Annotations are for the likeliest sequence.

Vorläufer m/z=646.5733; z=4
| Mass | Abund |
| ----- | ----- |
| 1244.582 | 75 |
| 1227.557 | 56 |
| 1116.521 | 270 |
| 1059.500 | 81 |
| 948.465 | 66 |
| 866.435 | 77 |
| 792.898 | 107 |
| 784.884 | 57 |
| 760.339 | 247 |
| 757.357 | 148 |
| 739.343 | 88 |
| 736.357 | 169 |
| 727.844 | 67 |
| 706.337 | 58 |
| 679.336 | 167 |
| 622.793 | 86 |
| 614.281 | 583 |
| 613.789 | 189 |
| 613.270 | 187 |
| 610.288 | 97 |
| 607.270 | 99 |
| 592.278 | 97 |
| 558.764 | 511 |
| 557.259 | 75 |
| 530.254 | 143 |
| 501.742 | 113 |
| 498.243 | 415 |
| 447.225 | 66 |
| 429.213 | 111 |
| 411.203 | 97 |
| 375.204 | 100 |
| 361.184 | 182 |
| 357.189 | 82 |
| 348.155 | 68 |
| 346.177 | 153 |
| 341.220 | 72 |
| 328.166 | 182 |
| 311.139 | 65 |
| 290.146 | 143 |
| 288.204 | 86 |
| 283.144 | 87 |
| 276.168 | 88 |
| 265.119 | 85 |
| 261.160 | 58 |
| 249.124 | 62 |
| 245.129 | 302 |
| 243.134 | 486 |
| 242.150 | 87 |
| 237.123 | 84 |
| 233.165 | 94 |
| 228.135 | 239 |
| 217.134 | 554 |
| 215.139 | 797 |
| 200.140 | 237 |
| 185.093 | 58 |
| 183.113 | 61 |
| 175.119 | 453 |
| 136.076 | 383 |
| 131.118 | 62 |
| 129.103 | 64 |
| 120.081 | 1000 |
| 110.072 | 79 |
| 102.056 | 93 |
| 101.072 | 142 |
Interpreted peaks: 175.119 y_1 +R, 290.146 y_2 +D, 361.184 y_3 +A, 498.243 y_4 +H, 613.270 y_5 +D, 760.339 y_6 +F, 501.742 y_7(2+) +K[GG], 1059.500 y_8 +G, 530.254 y_8(2+), 1116.521 y_9 +G, 558.764 y_9(2+), 1244.582 y_10 +Q, 622.793 y_10(2+), 679.336 y_11(2+) +L, 736.357 y_12(2+) +N, 792.898 y_13(2+) +L, 866.435 y_14(2+) +F, 243.134 b_2 +IE, 1227.557 y_10-17, 613.789 y_10-18(2+), 614.281 y_10-17(2+), 727.844 y_12-17(2+), 215.139 a_2, 200.140 internal LN-28, 217.134 internal PF-28, 228.135 internal LN, 233.165 internal FL-28, 237.123 internal TY-28, 242.150 internal LQ, 245.129 internal PF, 249.124 internal FT, 261.160 internal FL, 265.119 internal TY, 283.144 internal YF-28, 311.139 internal YF, 328.166 internal PFT-18, 341.220 internal LNL, 346.177 internal PFT, 357.189 internal GGK[GG], 375.204 internal FLN, 447.225 internal PFTT, 610.288 internal PFTTY, 757.357 internal PFTTYF, 101.072 imm. Q, 102.056 imm. E, 110.072 imm. H, 120.081 imm. F, 136.076 imm. Y
What it could be:
1. IEPFTTYFLNLQGGK[GG]FDHADR (99%)
Molecular formula: C118H171N31O35 | Share of listed intensity explained: 89% | Bond coverage: 15 of 20 | Observed mass: 2582.264 Da

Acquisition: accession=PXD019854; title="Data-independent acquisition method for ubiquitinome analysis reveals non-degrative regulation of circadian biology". Sample organism: Homo sapiens. Sample conditions: strain: U2OS; material: cells; treatment: MG132 (proteasome inhibitor); dose: 10 µM; time: 4 h; medium: DMEM with 10% fetal bovine serum; extract: diGly (K-ε-GG) antibody enrichment; fraction: pool P1. Enzyme used for proteolysis: trypsin. Fragmentation: HCD; instrument: Q Exactive.